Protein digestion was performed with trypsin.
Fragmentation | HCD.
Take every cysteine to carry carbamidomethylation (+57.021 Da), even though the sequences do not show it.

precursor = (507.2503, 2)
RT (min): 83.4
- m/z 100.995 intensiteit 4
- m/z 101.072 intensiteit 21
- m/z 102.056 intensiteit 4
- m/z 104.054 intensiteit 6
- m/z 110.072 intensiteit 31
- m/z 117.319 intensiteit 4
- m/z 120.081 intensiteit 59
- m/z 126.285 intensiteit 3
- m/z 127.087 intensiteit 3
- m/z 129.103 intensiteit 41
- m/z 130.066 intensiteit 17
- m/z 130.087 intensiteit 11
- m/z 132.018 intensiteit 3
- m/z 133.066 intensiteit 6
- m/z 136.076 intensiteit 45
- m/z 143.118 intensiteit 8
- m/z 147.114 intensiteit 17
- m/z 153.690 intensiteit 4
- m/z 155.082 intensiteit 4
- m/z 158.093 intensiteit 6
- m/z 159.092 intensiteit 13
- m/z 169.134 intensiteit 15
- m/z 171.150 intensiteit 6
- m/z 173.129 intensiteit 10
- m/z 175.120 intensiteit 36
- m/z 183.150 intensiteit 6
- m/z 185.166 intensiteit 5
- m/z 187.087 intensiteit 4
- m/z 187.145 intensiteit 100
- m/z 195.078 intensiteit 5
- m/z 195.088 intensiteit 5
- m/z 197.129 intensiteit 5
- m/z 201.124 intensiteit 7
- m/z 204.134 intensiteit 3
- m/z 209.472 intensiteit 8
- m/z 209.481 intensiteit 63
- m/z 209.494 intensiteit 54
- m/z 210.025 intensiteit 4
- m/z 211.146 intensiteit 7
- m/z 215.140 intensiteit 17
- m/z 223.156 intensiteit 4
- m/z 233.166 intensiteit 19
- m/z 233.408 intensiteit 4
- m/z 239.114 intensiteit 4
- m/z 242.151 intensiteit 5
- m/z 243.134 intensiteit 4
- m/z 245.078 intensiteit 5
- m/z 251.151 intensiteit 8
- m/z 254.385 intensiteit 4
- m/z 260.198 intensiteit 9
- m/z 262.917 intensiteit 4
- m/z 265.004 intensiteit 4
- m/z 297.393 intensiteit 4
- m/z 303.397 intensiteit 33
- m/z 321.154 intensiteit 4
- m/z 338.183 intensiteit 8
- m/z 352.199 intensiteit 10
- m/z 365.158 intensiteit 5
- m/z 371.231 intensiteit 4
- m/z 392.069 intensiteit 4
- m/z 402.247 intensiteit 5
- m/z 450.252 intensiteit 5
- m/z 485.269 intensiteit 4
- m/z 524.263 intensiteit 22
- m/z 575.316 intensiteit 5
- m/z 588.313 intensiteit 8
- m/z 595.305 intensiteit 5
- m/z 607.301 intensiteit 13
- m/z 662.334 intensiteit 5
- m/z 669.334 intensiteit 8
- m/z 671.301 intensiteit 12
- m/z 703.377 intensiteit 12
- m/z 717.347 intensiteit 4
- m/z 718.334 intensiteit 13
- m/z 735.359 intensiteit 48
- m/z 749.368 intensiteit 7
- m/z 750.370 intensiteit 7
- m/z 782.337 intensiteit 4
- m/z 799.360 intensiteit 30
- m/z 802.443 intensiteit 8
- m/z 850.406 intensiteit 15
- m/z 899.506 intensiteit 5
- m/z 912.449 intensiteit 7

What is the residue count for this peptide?
The peptide has 7 residues.

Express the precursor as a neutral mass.
The calculation (m/z − 1.00728) × 2 returns 1012.486 Da.

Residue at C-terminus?
R (arginine).

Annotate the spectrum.
Q immonium 101.072, M immonium 104.054, Y immonium 136.076, y1-NH3 158.093, W immonium 159.092, y1 175.120, a2 187.145, b2-H2O 197.129, b2 215.140, y2-NH3 321.154, y2 338.183, y3 524.263, y4-CH4SO 607.301, y4 671.301, y5-CH4SO 735.359, y5-NH3 782.337, y5 799.360, y6 912.449

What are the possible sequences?
#1 TLQM(ox)WYR (confident)